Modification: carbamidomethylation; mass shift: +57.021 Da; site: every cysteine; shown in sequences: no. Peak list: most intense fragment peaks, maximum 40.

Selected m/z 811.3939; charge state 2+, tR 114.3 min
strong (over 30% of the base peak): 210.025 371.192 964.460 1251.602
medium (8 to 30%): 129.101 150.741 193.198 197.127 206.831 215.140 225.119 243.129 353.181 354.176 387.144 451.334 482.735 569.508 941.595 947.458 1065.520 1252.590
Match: ELQWTPQQLCYR
Probability: 90%
Next best: -
Modified residues: only the fixed ones | Elemental formula: C72H108N20O21S | Error: +0.9 ppm | Backbone bonds with an ion: 4 of 11 | Neutral mass: 1620.773 Da | Order not shown by the fragments: E1-L2, P6-R12
Identified fragments: 215.140 a2+; 225.119 b2-H2O+; 243.129 b2+; 353.181 b3-H2O+; 354.176 PQQ internal; 371.192 b3+; 482.735 y7++; 947.458 y7-NH3+; 964.460 y7+; 1065.520 y8+; 1251.602 y9+

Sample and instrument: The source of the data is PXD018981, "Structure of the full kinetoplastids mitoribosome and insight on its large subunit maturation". The study's record names Leishmania tarentolae and Trypanosoma cruzi cruzi. Peptides were generated by digestion with trypsin. Instrument = Q Exactive.